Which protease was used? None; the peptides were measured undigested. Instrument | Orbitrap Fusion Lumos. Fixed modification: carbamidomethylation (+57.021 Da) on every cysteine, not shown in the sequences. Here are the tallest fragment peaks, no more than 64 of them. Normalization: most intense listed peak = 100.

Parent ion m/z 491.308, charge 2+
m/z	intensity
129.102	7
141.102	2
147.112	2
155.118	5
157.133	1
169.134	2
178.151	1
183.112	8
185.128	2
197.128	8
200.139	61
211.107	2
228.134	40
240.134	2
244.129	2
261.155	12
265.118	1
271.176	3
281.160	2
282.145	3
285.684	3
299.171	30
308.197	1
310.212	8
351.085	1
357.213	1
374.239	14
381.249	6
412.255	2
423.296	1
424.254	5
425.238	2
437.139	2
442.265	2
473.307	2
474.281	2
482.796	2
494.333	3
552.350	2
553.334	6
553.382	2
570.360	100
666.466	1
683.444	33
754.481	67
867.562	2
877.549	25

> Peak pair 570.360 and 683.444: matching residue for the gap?
For a gap of 113.084, the match is leucine or isoleucine (L/I), with residue mass 113.084.

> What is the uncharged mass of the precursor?
980.601 Da, found by subtracting 1.00728 from the m/z and multiplying the difference by 2.

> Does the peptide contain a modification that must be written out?
Negative.

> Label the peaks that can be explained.
| m/z | ion |
|---|---|
| 147.112 | y1 +K |
| 261.155 | y2 +N |
| 374.239 | y3 +I |
| 473.307 | y4 +V |
| 570.360 | y5 +P |
| 285.684 | y5++ |
| 683.444 | y6 +I |
| 754.481 | y7 +A |
| 867.562 | y8 +L |
| 228.134 | b2 +NL |
| 299.171 | b3 +A |
| 412.255 | b4 +I |
| 129.102 | y1-H2O |
| 244.129 | y2-NH3 |
| 357.213 | y3-NH3 |
| 553.334 | y5-NH3 |
| 211.107 | b2-NH3 |
| 281.160 | b3-H2O |
| 282.145 | b3-NH3 |
| 200.139 | a2 |
| 271.176 | a3 |
| 482.796 | prec-NH3++ |
| 157.133 | int(LA-CO) |
| 169.134 | int(PV-CO) |
| 185.128 | int(LA) |
| 197.128 | int(PV) |
| 310.212 | int(IPV) |
| 381.249 | int(AIPV) |
| 423.296 | int(IPVI) |
| 424.254 | int(PVIN) |

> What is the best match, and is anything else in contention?
NLAIPVINK (prob. 0.99)

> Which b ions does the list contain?
b2, b3 and b4.

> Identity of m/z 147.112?
What appears at m/z 147.112 is y1, namely the last residue (K), charge 1+.

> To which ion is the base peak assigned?
The m/z 570.360 peak is y5, meaning the last 5 residues (PVINK), charge 1+.

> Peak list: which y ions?
y1, y2, y3, y4, y5, y6, y7 and y8.